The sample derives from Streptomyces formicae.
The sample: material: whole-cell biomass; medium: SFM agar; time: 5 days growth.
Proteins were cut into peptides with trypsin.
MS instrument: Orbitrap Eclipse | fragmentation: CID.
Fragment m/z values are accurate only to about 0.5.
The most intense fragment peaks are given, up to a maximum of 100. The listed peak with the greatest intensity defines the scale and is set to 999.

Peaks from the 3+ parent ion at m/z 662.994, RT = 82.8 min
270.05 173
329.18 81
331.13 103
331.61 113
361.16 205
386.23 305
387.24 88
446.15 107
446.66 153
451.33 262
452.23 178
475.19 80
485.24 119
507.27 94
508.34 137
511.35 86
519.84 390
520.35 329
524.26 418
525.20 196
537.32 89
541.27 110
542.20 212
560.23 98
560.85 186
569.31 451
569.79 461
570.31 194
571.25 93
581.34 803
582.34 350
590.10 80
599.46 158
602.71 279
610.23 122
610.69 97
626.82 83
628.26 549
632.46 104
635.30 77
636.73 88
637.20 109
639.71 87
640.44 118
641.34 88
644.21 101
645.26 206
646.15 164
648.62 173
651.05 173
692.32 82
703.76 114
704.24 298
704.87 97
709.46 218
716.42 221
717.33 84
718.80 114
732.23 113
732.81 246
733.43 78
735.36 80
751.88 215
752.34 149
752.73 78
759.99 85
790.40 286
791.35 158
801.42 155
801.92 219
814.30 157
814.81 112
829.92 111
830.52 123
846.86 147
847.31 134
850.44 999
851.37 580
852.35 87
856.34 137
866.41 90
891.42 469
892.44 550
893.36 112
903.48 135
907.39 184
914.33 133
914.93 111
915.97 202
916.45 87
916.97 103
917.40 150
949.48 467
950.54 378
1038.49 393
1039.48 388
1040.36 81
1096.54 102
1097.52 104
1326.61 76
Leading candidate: [+304.2071]-FEPGDVFTEHYWR
Assignment confidence: very high, 99%
Competing matches: none
Mods: a TMTpro tag on the N-terminus; Elemental formula: C88[13C]7H128N20[15N]2O25; Calculated mass: 1985.9597 Da; Share of listed intensity explained: 36%; Backbone bonds with an ion: 9 of 12; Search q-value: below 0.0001; Organism: Streptomyces formicae; Observed mass: 1985.960 Da
Peak labels:
361.16  y2+
446.15  y6++
475.19  b6++
507.27  y3-NH3+
519.84  y7++
524.26  y3+
525.20  y3+ 13C
569.31  y8++
581.34  b2+
582.34  b2+ 13C
599.46  b8++
626.82  y9++
703.76  y11++
735.36  b4+
790.40  y5+
791.35  y5+ 13C
850.44  b5+
851.37  b5+ 13C
891.42  y6+
949.48  b6+
1038.49  y7+
1096.54  b7+
1326.61  b9+